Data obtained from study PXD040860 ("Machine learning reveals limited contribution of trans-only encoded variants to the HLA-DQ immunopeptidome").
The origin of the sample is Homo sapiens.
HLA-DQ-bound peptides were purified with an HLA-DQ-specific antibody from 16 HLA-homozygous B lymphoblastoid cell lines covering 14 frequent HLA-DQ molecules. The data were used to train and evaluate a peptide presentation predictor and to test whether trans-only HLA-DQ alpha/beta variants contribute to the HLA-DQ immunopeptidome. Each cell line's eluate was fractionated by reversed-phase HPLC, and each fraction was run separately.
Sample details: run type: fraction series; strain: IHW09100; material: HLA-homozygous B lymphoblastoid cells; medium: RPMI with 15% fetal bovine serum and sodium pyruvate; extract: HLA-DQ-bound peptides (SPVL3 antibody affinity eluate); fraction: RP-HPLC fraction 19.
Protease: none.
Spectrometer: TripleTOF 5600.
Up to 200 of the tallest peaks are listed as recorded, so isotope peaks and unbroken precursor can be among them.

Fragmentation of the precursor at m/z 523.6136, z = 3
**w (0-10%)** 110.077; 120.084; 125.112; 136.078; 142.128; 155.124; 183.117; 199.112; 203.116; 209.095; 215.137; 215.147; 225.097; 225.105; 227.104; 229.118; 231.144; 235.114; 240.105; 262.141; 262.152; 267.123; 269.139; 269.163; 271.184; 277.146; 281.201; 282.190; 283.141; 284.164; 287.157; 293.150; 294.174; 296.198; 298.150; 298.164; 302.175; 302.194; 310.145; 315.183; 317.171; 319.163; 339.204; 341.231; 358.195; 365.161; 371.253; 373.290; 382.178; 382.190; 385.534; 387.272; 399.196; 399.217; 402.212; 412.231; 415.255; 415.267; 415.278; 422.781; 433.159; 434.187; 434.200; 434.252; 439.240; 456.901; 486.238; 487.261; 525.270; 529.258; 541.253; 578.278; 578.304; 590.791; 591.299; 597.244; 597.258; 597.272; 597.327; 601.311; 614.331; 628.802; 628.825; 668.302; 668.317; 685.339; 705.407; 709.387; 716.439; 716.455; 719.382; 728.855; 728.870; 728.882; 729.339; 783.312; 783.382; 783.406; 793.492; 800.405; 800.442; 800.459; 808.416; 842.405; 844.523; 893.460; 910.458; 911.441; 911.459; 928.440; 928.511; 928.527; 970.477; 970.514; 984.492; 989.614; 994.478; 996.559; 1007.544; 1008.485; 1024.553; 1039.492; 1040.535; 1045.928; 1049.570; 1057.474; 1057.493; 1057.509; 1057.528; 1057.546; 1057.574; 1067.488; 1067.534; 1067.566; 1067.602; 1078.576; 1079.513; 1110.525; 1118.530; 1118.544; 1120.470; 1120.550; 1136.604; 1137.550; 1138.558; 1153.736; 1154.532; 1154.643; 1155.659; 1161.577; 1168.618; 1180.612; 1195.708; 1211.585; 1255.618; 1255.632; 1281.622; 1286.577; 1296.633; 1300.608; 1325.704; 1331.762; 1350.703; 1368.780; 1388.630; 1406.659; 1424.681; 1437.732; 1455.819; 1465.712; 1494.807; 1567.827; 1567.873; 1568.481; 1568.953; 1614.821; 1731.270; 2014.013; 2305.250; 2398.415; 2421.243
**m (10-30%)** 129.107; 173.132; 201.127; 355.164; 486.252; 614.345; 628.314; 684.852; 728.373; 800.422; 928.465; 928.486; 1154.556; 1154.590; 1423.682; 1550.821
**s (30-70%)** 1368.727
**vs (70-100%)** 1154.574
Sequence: LSLTPEQWKSHRS
Conf.: 0.99
Modified residues: none
Monoisotopic mass: 1567.8107 Da
Error: +5.3 ppm
Order not fixed by the main ion series: R12-S13
Annotation: 173.132 a2, 183.117 b2-H2O, 199.112 internal-TP, 201.127 b2, 209.095 internal-PE-H2O, 215.137 internal-LT, 225.097 internal-SH, 227.104 internal-PE, 235.114 y4-NH3++, 262.152 y2, 284.164 internal-SLT-H2O, 296.198 b3-H2O, 302.175 internal-SLT, 315.183 internal-WK, 355.164 internal-PEQ, 382.178 y3-NH3, 399.217 y3, 402.212 internal-WKS, 415.255 b4, 456.901 y11+++, 486.238 y4, 529.258 y8++, 597.327 y5-NH3, 614.331 y5, 628.314 y10++, 628.825 y10++ isotope, 684.852 y11++, 719.382 y12-H2O++, 728.373 y12++, 728.870 y12++ isotope, 728.882 y12++ isotope, 783.406 y6-NH3, 800.422 y6, 910.458 y7-H2O, 911.441 y7-NH3, 911.459 y7-H2O isotope, 928.465 y7, 1039.492 y8-H2O, 1057.509 y8, 1136.604 y9-H2O, 1137.550 y9-NH3, 1138.558 y9-NH3 isotope, 1154.574 y9, 1255.618 y10, 1350.703 y11-H2O, 1368.727 y11, 1437.732 y12-H2O